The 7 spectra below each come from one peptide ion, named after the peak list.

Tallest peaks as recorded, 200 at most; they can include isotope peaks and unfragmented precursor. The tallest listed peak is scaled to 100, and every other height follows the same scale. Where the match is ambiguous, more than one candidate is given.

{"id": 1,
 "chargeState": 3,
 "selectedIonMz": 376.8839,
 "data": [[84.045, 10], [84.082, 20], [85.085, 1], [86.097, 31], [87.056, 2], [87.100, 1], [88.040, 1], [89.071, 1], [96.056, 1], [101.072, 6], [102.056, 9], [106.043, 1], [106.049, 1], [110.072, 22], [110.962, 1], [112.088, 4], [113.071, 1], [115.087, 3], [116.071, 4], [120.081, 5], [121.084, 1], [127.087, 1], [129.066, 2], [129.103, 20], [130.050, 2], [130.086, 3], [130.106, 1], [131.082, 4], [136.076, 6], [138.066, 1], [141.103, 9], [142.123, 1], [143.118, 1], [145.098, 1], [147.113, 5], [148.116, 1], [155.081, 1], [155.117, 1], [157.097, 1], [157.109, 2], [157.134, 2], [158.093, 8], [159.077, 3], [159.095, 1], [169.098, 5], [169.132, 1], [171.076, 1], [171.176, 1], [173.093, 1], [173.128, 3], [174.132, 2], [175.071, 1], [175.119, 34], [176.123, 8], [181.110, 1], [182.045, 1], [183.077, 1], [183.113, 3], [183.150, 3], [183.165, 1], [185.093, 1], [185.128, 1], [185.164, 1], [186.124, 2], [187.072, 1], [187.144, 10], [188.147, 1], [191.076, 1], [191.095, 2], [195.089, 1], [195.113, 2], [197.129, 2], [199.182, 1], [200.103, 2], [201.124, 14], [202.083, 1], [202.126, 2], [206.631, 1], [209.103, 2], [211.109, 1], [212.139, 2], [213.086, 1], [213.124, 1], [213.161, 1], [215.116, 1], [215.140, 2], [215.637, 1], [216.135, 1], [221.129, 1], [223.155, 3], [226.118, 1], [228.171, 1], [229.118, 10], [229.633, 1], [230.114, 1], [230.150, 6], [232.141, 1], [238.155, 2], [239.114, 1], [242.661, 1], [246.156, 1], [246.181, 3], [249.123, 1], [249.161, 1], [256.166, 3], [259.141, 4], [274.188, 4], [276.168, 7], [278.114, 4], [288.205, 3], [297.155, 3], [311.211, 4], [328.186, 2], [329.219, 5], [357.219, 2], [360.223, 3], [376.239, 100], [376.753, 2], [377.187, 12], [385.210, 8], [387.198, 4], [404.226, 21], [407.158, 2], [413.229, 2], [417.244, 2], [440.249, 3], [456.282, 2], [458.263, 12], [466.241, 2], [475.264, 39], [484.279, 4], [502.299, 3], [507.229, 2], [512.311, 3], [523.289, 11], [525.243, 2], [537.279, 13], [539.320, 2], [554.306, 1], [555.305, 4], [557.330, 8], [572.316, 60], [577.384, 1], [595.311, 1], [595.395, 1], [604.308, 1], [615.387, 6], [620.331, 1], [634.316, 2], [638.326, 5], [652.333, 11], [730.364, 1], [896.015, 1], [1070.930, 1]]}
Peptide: TKVEVPAQTR
Confidence: 99%
Molecular formula: C48H85N15O16 | Calculated mass: 1127.6299 Da | Bonds covered: 8 of 9 | Measured neutral mass: 1127.630 Da
Peak labels: y1 (175.119), y2 (276.168), y3 (404.226), y4 (475.264), y5 (572.316), b2 (230.150), b3 (329.219), b4 (458.263), b4++ (229.633), b5 (557.330), y1-H2O (157.109), y1-NH3 (158.093), y2-NH3 (259.141), y3-NH3 (387.198), y5-H2O (554.306), b2-H2O (212.139), b2-NH3 (213.124), b3-H2O (311.211), b4-H2O (440.249), b5-H2O (539.320), int(PAQ) (297.155), int(VEV) (328.186), int(KVEV) (456.282), Imm-E-H2O (84.045), Imm-K-NH3 (84.082), Imm-Q (101.072), Imm-E (102.056), Imm-R-NH3 (112.088), Imm-K-NH3 13C (85.085), y1-NH3 13C (159.095), y1 13C (176.123)

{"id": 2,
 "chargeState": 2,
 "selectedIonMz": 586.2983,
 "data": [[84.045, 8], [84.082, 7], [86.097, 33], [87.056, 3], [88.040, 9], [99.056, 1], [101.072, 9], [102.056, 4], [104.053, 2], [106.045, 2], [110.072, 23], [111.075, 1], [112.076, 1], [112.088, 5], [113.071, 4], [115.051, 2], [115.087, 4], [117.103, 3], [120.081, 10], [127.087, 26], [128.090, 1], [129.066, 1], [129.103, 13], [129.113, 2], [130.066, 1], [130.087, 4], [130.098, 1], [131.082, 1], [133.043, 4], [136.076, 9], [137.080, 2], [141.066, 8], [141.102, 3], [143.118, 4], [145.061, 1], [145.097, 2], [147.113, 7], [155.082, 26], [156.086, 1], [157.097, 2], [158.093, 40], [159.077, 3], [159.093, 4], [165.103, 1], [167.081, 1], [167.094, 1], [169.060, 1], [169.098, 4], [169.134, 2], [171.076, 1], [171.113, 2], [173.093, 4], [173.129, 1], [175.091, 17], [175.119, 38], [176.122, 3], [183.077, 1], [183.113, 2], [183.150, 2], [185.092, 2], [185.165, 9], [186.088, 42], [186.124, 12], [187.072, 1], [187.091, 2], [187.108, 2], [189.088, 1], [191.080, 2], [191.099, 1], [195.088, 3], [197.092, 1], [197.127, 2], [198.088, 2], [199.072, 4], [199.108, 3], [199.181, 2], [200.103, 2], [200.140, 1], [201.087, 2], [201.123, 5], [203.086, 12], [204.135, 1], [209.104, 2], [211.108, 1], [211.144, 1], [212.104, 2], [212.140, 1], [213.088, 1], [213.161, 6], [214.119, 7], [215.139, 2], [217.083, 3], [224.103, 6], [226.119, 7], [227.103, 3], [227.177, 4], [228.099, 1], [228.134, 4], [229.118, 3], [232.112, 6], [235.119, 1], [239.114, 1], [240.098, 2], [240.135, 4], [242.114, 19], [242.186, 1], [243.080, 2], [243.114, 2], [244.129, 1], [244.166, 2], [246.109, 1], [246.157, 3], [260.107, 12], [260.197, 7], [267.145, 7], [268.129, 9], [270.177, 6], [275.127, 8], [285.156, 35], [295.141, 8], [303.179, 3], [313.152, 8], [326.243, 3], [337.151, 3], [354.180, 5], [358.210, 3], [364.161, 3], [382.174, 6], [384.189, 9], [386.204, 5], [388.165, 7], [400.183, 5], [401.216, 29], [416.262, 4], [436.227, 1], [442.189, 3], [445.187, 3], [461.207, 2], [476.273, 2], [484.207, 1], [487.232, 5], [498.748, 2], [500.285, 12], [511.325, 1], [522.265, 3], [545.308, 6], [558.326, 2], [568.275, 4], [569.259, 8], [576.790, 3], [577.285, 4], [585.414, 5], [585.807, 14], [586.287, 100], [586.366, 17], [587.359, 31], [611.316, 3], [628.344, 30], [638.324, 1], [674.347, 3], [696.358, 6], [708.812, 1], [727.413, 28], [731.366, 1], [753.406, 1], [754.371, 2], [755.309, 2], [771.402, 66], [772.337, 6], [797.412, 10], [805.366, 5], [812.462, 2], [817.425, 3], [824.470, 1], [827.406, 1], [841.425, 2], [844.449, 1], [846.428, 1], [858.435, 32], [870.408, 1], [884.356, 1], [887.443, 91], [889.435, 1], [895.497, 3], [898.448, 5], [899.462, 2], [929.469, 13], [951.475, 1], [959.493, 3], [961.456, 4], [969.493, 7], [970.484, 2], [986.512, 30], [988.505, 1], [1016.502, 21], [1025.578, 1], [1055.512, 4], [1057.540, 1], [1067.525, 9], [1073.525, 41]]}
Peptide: NAVC[+57.0215]VQVPER
Confidence: 99%
Molecular formula: C48H82N16O16S | Calculated mass: 1170.5815 Da | Bonds covered: 8 of 9 | Measured neutral mass: 1170.582 Da
Peak labels: y1 (175.119), y3 (401.216), y4 (500.285), y5 (628.344), y6 (727.413), y7 (887.443), y8 (986.512), y9 (1057.540), b2 (186.088), b3 (285.156), b4 (445.187), y3-NH3 (384.189), y5-NH3 (611.316), y8-NH3 (969.493), b2-NH3 (169.060), b3-H2O (267.145), b3-NH3 (268.129), a1 (87.056), a2 (158.093), int(C[+57.0215]VQ) (388.165), int(VC[+57.0215]VQ) (487.232), Imm-E-H2O (84.045), Imm-Q (101.072), Imm-E (102.056), Imm-R-NH3 (112.088), Imm-R (129.113), Imm-C(cam) (133.043), y1 13C (176.122), b2 13C (187.091)

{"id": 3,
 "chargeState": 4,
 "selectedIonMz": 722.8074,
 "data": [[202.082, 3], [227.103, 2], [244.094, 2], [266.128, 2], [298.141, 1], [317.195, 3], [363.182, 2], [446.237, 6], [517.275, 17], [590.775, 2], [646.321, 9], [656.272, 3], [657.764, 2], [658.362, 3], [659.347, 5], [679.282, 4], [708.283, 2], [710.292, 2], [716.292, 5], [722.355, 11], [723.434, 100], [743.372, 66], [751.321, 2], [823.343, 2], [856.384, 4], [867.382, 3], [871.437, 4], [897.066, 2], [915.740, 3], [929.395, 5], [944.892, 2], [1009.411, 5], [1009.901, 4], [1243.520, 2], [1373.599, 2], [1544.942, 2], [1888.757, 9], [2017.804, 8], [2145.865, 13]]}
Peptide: SGGSGQDHQHHDHQHQDEQPEAEAAR
Confidence: 90%
Molecular formula: C114H166N44O46 | Calculated mass: 2887.2003 Da | Bonds covered: 10 of 25 | Measured neutral mass: 2887.200 Da
Peak labels: y3 (317.195), y4 (446.237), y5 (517.275), y6 (646.321), y7 (743.372), y8 (871.437), y22+++ (867.382), b3 (202.082), b15++ (823.343), b17 (1888.757), b17++ (944.892), b18 (2017.804), b18++ (1009.411), b19 (2145.865), y7-H2O++ (363.182), b8-H2O (708.283), int(PE) (227.103), int(QD) (244.094), int(HQ) (266.128), int(PEA) (298.141)

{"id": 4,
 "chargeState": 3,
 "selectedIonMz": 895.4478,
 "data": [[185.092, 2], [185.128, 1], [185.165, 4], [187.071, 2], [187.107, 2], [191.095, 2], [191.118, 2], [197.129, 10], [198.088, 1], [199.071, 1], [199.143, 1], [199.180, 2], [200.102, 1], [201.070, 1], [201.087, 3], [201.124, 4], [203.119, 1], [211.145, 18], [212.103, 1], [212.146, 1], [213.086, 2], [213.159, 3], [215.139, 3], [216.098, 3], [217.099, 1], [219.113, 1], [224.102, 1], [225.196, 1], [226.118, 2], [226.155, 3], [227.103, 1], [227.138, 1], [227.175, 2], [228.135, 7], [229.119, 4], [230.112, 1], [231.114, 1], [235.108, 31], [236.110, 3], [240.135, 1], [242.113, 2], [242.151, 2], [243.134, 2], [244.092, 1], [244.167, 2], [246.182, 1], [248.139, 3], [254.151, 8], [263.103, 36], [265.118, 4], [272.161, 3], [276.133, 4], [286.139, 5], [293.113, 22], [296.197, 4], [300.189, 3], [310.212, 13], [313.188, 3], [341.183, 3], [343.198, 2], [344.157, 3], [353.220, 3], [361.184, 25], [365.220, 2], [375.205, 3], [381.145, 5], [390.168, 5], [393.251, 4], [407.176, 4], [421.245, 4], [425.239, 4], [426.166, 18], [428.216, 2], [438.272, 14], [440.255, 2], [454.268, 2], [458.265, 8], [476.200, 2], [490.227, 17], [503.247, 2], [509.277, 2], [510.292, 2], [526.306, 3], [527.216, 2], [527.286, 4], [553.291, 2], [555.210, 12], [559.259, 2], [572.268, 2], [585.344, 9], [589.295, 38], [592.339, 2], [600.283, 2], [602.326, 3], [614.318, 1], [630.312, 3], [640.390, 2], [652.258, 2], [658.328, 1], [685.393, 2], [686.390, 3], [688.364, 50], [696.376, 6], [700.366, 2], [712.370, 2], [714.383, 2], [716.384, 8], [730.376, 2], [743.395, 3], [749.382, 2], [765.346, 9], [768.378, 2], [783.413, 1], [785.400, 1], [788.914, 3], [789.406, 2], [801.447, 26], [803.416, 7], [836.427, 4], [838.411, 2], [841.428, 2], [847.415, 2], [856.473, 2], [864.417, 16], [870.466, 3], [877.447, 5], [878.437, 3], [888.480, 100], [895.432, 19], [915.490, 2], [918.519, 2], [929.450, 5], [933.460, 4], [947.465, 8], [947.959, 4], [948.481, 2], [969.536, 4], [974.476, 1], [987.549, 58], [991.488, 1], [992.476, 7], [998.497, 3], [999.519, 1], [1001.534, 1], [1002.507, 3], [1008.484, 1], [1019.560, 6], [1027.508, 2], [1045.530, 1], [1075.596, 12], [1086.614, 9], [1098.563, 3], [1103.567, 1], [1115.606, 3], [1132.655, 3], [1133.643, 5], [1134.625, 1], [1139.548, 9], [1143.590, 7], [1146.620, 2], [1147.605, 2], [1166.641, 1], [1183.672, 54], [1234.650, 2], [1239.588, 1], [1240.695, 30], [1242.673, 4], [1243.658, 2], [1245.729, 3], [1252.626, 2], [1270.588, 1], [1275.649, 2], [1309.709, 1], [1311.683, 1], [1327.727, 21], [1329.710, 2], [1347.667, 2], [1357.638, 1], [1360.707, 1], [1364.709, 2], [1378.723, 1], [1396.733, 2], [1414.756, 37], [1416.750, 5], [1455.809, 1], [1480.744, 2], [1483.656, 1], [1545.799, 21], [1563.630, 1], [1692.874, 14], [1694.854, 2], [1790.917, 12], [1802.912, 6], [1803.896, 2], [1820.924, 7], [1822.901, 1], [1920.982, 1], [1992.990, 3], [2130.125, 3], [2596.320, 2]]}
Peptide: DFYEPLVQFMSSGPVVSLVVEGER
Confidence: 99%
Molecular formula: C122H186N28O38S | Calculated mass: 2683.3204 Da | Bonds covered: 20 of 23 | Measured neutral mass: 2683.322 Da
Peak labels: y3 (361.184), y4 (490.227), y5 (589.295), y6 (688.364), y7 (801.447), y8 (888.480), y9 (987.549), y10 (1086.614), y11 (1183.672), y11++ (592.339), y12 (1240.695), y13 (1327.727), y14 (1414.756), y15 (1545.799), y16 (1692.874), y17 (1820.924), y20 (2130.125), b2 (263.103), b3 (426.166), b4 (555.210), b5 (652.258), b6 (765.346), b7 (864.417), b8 (992.476), b9 (1139.548), b10 (1270.588), y3-NH3 (344.157), y5-NH3 (572.268), y8-H2O (870.466), y9-H2O (969.536), y11-NH3 (1166.641), y13-H2O (1309.709), y17-H2O (1802.912), b13-H2O (1483.656), a2 (235.108), a4 (527.216), a7 (836.427), int(LV-CO) (185.165), int(EG) (187.071), int(VS) (187.107), int(PV) (197.129), int(VV) (199.143), int(SL) (201.124), int(PL) (211.145), int(LV) (213.159), int(SGP-H2O) (224.102), int(EP) (227.103), int(VQ) (228.135), int(VE) (229.119), int(SGP) (242.113), int(QF-CO) (248.139), int(GPV) (254.151), int(YE-CO) (265.118), int(QF) (276.133), int(VEG) (286.139), int(YE) (293.113), int(PVV) (296.197), int(PLV) (310.212), int(SGPV) (341.183), int(GPVV) (353.220), int(VQF) (375.205), int(YEP) (390.168), int(QFM) (407.176), int(PLVQ) (438.272), int(PLVQF) (585.344), int(PLVQFM) (716.384), int(PL) 13C (212.146), a2 13C (236.110)

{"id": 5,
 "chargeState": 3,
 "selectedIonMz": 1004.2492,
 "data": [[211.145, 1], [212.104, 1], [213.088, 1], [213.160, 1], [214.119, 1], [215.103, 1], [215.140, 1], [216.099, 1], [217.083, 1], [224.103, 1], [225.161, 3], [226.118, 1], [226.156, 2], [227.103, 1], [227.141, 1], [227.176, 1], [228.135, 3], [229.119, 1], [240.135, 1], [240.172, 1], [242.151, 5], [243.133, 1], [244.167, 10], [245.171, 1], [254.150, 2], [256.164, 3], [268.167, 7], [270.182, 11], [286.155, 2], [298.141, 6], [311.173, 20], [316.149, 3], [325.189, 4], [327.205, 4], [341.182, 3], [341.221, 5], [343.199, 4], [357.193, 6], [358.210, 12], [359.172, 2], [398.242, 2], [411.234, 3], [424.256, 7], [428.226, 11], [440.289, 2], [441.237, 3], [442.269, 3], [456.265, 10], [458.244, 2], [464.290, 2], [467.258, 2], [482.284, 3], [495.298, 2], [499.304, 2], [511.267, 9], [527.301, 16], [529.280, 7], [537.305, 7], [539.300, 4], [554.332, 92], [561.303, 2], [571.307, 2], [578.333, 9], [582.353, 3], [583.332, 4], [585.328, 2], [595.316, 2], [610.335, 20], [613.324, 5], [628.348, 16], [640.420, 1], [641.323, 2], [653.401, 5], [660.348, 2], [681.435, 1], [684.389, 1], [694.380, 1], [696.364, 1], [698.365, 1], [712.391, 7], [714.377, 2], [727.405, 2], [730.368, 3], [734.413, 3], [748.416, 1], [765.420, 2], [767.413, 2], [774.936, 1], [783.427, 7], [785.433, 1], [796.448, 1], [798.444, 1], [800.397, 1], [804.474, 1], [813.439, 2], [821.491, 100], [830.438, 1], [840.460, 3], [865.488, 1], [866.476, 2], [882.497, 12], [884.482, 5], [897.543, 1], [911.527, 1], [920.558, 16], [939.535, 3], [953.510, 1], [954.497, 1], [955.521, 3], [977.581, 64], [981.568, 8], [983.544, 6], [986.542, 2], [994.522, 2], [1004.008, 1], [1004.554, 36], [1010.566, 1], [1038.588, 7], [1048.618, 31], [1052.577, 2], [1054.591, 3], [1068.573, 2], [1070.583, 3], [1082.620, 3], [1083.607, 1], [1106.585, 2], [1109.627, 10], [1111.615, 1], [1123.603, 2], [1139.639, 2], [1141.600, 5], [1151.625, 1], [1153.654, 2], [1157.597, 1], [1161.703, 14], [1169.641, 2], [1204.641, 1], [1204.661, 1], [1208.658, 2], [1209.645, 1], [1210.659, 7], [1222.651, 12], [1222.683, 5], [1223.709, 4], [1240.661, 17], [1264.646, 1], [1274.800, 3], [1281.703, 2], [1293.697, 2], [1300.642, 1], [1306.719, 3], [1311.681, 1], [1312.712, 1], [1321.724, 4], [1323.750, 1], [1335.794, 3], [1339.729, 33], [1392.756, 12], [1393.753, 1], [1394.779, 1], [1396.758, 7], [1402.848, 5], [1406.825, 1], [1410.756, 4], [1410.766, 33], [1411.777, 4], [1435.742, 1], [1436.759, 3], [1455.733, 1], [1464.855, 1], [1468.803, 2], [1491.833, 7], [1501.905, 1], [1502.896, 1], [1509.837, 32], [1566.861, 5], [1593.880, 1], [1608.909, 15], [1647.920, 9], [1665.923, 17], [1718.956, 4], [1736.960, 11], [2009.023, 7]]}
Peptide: VAVWATPTLETAVAVVGALLAGVPAVPVNPK
Confidence: 99%
Molecular formula: C141H232N34O38 | Calculated mass: 3009.7267 Da | Bonds covered: 22 of 30 | Measured neutral mass: 3009.726 Da
Peak labels: y2 (244.167), y3 (358.210), y5 (554.332), y6 (653.401), y6++ (327.205), y8 (821.491), y9 (920.558), y10 (977.581), y11 (1048.618), y12 (1161.703), y15 (1402.848), y16 (1501.905), b3 (270.182), b4 (456.265), b5 (527.301), b6 (628.348), b9 (939.535), b10 (1068.573), b12 (1240.661), b13 (1339.729), b14 (1410.766), b15 (1509.837), b16 (1608.909), b17 (1665.923), b18 (1736.960), y2-H2O (226.156), y2-NH3 (227.141), y3-NH3 (341.182), y5-NH3 (537.305), b6-H2O (610.335), b12-H2O (1222.651), b13-H2O (1321.724), b14-H2O (1392.756), b15-H2O (1491.833), b17-H2O (1647.920), b18-H2O (1718.956), a5 (499.304), int(NP) (212.104), int(VN) (214.119), int(TL) (215.140), int(LL) (227.176), int(VGA) (228.135), int(AVA) (242.151), int(LE) (243.133), int(GVP) (254.150), int(VVG) (256.164), int(VPA) (268.167), int(VW) (286.155), int(PVN) (311.173), int(AGVP) (325.189), int(AVAV) (341.221), int(TAVA) (343.199), int(AVW) (357.193), int(WAT) (359.172), int(PTLE) (441.237), int(VWAT) (458.244), int(PAVPV) (464.290), int(PAVPVN) (578.333), int(PTLETA) (613.324), y2 13C (245.171), b14-H2O 13C (1393.753), b14 13C (1411.777), y16 13C (1502.896)

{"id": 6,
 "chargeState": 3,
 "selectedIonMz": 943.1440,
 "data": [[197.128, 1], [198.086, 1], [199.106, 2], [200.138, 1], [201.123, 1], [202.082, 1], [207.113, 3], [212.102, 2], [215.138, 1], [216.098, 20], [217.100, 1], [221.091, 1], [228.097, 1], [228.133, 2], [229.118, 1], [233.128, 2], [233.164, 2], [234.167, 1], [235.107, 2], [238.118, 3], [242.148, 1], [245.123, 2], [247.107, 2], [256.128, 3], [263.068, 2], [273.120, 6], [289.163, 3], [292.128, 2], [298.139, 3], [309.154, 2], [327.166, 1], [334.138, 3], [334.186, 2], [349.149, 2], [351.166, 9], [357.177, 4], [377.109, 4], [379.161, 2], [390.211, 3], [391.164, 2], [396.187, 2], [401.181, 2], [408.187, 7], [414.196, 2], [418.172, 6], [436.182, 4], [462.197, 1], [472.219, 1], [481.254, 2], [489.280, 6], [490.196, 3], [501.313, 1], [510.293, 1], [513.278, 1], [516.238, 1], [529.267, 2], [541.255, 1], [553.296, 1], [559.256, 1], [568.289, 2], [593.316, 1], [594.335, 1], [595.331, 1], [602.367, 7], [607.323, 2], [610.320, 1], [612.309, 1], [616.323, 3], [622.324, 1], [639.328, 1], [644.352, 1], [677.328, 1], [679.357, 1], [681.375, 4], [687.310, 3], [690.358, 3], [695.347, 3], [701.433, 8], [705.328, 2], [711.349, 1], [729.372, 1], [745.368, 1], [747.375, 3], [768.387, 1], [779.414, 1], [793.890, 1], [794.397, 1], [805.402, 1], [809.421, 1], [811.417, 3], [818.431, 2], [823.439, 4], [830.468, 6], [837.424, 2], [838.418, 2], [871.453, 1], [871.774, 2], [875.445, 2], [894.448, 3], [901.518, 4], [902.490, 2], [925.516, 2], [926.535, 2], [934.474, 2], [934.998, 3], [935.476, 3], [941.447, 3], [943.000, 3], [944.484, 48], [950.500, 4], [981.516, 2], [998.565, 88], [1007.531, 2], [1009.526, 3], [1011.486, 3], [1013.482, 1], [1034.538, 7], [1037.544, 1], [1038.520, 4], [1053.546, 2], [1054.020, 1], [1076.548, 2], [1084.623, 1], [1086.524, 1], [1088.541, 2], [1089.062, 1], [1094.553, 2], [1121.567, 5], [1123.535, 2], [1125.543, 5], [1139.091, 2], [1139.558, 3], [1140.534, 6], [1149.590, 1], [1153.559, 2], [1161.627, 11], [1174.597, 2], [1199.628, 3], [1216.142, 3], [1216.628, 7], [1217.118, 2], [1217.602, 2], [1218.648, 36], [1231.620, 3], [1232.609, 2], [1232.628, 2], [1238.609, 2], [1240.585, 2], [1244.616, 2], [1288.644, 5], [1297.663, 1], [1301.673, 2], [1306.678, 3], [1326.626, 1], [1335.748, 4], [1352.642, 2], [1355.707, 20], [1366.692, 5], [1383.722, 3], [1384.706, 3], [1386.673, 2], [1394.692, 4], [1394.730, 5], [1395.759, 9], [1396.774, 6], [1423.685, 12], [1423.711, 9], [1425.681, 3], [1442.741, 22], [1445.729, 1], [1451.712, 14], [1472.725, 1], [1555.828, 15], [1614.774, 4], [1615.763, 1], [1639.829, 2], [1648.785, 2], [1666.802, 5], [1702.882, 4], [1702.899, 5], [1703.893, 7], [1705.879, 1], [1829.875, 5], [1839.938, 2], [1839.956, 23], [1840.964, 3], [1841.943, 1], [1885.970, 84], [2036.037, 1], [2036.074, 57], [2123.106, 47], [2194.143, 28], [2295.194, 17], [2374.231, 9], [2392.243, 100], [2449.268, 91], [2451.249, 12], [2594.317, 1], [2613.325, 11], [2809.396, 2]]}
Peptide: SGAYGPTASPVHFLSHGYPAEVLVTGGR
Confidence: 99%
Molecular formula: C128H191N35O38 | Calculated mass: 2826.4089 Da | Bonds covered: 22 of 27 | Measured neutral mass: 2826.410 Da
Peak labels: y3 (289.163), y4 (390.211), y5 (489.280), y6 (602.367), y7 (701.433), y8 (830.468), y9 (901.518), y10 (998.565), y11 (1161.627), y12 (1218.648), y13 (1355.707), y14 (1442.741), y15 (1555.828), y16 (1702.899), y17 (1839.956), y19 (2036.074), y20 (2123.106), y21 (2194.143), y22 (2295.194), y23 (2392.243), y24 (2449.268), y25++ (1306.678), y25+++ (871.453), b3 (216.098), b4 (379.161), b5 (436.182), b8 (705.328), b12 (1125.543), b15 (1472.725), b16++ (805.402), b17 (1666.802), b18 (1829.875), y19-H2O++ (1009.526), y20-NH3++ (1053.546), y21-NH3++ (1089.062), y22-H2O++ (1139.091), y23-H2O (2374.231), y24-H2O++ (1216.142), y24-NH3++ (1216.628), y25-H2O (2594.317), y25-H2O++ (1297.663), b3-H2O (198.086), b5-H2O (418.172), b8-H2O (687.310), b17-H2O (1648.785), a4 (351.166), a5 (408.187), a8 (677.328), int(PV) (197.128), int(PT) (199.106), int(LS) (201.123), int(AY-CO) (207.113), int(YG) (221.091), int(EV) (229.118), int(AY) (235.107), int(GPT-H2O) (238.118), int(GPT) (256.128), int(GAY) (292.128), int(PAE) (298.139), int(GPTA) (327.166), int(PVH) (334.186), int(GAYG) (349.149), int(PTAS) (357.177), int(PVHF) (481.254), int(PAEVL) (510.293), int(PTASPV) (553.296), int(PVHFLS) (681.375), b3 13C (217.100), y16 13C (1703.893), y17 13C (1840.964)

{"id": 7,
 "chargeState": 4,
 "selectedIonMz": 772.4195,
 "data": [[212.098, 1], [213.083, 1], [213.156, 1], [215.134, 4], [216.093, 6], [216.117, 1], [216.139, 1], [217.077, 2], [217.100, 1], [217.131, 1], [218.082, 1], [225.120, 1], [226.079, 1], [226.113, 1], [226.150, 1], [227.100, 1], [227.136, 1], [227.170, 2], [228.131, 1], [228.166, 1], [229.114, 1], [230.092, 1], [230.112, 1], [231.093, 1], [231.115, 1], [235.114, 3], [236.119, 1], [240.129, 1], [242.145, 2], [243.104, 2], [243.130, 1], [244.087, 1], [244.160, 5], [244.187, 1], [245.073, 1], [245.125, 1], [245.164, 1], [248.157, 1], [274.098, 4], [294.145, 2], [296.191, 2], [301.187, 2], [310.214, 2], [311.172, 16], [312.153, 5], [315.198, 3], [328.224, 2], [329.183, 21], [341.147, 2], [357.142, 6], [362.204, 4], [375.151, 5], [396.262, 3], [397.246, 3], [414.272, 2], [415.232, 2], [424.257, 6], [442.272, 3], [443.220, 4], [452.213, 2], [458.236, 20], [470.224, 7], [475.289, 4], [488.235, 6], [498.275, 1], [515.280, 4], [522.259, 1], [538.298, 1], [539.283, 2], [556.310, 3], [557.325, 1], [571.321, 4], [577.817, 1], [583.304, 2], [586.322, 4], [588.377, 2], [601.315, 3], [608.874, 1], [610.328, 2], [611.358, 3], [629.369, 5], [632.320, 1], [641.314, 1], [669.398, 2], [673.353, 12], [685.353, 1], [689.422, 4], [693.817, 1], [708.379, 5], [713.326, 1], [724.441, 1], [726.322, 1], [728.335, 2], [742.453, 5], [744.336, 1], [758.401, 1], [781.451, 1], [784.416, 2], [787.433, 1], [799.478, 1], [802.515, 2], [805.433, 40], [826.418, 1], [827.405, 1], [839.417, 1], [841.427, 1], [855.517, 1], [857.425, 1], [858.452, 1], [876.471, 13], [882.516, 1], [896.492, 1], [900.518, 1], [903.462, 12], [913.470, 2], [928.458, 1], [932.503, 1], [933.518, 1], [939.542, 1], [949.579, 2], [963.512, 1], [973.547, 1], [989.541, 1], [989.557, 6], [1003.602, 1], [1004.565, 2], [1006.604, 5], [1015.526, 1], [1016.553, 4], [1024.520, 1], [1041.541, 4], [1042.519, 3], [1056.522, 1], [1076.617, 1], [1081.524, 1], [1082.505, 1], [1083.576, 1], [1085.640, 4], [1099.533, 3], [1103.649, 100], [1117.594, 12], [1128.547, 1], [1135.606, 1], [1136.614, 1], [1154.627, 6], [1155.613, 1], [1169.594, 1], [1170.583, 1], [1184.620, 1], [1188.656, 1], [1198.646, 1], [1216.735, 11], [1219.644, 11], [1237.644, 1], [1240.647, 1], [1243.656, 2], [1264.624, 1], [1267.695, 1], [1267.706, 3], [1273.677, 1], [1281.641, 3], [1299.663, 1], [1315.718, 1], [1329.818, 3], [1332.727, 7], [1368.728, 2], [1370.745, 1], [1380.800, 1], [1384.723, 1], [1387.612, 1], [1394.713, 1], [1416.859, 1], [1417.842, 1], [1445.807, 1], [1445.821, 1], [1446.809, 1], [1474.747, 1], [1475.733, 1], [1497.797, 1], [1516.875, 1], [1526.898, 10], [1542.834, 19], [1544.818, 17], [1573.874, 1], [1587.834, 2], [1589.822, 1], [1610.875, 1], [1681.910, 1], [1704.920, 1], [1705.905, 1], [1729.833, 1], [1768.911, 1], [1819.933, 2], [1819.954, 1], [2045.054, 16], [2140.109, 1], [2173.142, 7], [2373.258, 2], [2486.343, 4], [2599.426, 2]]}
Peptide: SADTLILTVKPQDMGALLTELAPHIPADR
Confidence: 99%
Molecular formula: C136H228N36O43S | Calculated mass: 3085.6482 Da | Bonds covered: 19 of 28 | Measured neutral mass: 3085.649 Da
Peak labels: y4 (458.236), y5 (571.321), y6 (708.379), y7 (805.433), y8 (876.471), y9 (989.557), y11 (1219.644), y11++ (610.328), y12 (1332.727), y13 (1445.807), y15 (1573.874), y15++ (787.433), y16 (1704.920), y17 (1819.933), y19 (2045.054), y20 (2173.142), y21++ (1136.614), y22 (2373.258), y23 (2486.343), y24 (2599.426), b4 (375.151), b5 (488.235), b6 (601.315), y8-H2O (858.452), b4-H2O (357.142), b5-H2O (470.224), b6-H2O (583.304), int(TLI-H2O) (310.214), int(TLI) (328.224), int(PQD) (341.147), y13 13C (1446.809)

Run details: The sample originates from Streptomyces rimosus subsp. rimosus. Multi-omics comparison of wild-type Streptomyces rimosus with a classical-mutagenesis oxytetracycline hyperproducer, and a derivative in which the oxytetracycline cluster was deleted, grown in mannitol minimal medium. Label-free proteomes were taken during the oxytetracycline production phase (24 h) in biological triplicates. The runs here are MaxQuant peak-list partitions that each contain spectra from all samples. enzyme=trypsin. Spectrometer: Q Exactive HF. Fragment m/z values are singly charged equivalents where a charge could be assigned, and as recorded otherwise.